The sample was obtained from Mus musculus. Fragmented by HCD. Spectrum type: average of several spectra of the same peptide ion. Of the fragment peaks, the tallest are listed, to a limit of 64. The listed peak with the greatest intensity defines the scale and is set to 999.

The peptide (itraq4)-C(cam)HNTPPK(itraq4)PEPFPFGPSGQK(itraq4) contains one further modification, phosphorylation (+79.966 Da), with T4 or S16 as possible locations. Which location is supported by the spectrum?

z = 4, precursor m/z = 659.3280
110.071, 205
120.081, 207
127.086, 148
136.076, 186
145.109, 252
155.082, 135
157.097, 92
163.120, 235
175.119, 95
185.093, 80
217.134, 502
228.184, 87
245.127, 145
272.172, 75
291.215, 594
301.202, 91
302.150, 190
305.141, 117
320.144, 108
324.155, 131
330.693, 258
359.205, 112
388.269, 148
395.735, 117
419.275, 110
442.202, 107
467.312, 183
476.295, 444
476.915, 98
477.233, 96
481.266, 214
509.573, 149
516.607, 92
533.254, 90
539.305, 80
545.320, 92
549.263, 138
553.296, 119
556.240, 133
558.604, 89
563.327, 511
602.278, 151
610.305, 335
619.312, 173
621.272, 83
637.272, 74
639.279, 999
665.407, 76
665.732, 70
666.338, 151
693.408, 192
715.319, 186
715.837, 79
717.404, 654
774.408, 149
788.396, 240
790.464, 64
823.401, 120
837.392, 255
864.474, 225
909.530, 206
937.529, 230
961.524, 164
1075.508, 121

Site assignment: T4 ((itraq4)-C(cam)HNT(ph)PPK(itraq4)PEPFPFGPSGQK(itraq4)). The modification must be on T4, not on S16, to fit y5++ at 330.693, y4 at 563.327 and y6 at 717.404.

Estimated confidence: secure
Annotation: 291.215 y1 | 419.275 y2 | 476.295 y3 | 563.327 y4 | 330.693 y5++ | 717.404 y6 | 359.205 y6++ | 864.474 y7 | 961.524 y8 | 481.266 y8++ | 305.141 b1 | 442.202 b2 | 556.240 b3 | 602.278 b7++ | 715.319 b9++ | 477.233 b9+++ | 509.573 b10+++ | 837.392 b11++ | 558.604 b11+++ | 545.320 y4-H2O | 639.279 b4-H3PO4 | 320.144 b4-H3PO4++ | 553.296 b7-H3PO4++ | 666.338 b9-H3PO4++ | 788.396 b11-H3PO4++ | 127.086 int(GP-CO) | 155.082 int(GP) | 157.097 int(PS-CO) | 185.093 int(PS) | 217.134 int(PF-CO) | 245.127 int(PF) | 302.150 int(PFG) | 324.155 int(PEP) | 467.312 int(PPK(itraq4)) | 693.408 int(PPK(itraq4)PE) | 790.464 int(PPK(itraq4)PEP) | 110.071 imm H | 120.081 imm F | 145.109 whole tag